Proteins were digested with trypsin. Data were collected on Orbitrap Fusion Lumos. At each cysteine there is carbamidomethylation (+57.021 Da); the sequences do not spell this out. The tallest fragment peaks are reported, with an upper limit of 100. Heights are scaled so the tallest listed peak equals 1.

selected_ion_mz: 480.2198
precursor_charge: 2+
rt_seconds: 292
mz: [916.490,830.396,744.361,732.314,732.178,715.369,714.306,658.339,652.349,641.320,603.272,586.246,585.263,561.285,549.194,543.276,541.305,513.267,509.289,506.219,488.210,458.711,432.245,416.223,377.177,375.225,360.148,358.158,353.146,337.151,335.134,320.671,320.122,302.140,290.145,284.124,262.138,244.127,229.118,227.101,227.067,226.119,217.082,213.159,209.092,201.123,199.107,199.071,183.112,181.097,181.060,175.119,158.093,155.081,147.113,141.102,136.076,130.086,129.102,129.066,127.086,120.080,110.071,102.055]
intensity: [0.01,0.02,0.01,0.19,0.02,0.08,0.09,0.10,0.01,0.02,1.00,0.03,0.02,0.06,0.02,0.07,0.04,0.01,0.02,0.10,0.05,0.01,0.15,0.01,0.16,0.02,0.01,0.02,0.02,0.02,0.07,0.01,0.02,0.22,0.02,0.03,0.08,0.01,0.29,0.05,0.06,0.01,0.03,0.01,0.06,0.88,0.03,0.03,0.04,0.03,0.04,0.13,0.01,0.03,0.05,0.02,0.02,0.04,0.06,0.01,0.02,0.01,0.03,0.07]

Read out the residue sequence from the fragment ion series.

Precursor record: m/z 480.2198 | charge 2+ | neutral mass 958.425 Da.

Take water plus a proton (19.018) as the start and read the y series from the C-terminus:
y1 147.113: +128.095 = K
y2 262.138: +115.025 = D
y3 375.225: +113.087 = L/I
y4 432.245: +57.020 = G
y5 561.285: +129.040 = E
y6 658.339: +97.054 = P
y7 715.369: +57.030 = G
y8 830.396: +115.027 = D
How far from the last y ion to MH+? 129.04 = E

The matching peptide is EDGPEGLDK; 958.424 Da is its calculated mass. The ladders do not distinguish L from I.

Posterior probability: 99%
Matched peaks: y1 147.113; y2 262.138; y3 375.225; y4 432.245; y5 561.285; y6 658.339; y7 715.369; y8 830.396; y1-H2O 129.102; y1-NH3 130.086; y2-H2O 244.127; y5-H2O 543.276; y6-NH3 641.320; y6-H2O 2+ 320.671; b2-H2O 227.067; a1 102.055; a2 217.082